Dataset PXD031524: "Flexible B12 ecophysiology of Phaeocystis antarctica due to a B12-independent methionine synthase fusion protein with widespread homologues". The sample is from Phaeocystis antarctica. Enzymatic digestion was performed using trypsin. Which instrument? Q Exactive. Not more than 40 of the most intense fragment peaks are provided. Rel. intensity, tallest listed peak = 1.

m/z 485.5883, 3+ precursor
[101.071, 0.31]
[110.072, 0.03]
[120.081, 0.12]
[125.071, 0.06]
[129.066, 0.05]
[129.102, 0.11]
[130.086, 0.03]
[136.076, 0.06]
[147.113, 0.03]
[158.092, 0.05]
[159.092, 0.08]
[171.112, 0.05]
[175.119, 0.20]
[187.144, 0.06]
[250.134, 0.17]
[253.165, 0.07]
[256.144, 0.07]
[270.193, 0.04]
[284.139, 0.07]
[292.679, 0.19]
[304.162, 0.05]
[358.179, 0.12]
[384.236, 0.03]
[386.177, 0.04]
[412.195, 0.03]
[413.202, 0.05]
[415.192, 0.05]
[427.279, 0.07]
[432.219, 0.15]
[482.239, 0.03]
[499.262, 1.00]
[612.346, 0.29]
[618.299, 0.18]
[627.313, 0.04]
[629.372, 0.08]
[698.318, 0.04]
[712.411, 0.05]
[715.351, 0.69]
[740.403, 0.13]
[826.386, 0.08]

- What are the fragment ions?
  175.119: y1
304.162: y2
432.219: y3
618.299: y4
715.351: y5
358.179: y5++
270.193: b2
384.236: b3
499.262: b4
250.134: b4++
612.346: b5
740.403: b6
158.092: y1-NH3
415.192: y3-NH3
698.318: y5-NH3
826.386: y6-NH3
413.202: y6-H2O++
253.165: b2-NH3
482.239: b4-NH3
712.411: a6
256.144: int PW-CO
284.139: int PW
386.177: int RND
412.195: int QPW
101.071: imm. Q
159.092: imm. W

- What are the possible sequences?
  IRNDIQPWQER
Posterior probability: 99%

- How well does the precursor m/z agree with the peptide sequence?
  The m/z should be 485.5881 in theory, so the error is +0.3 ppm.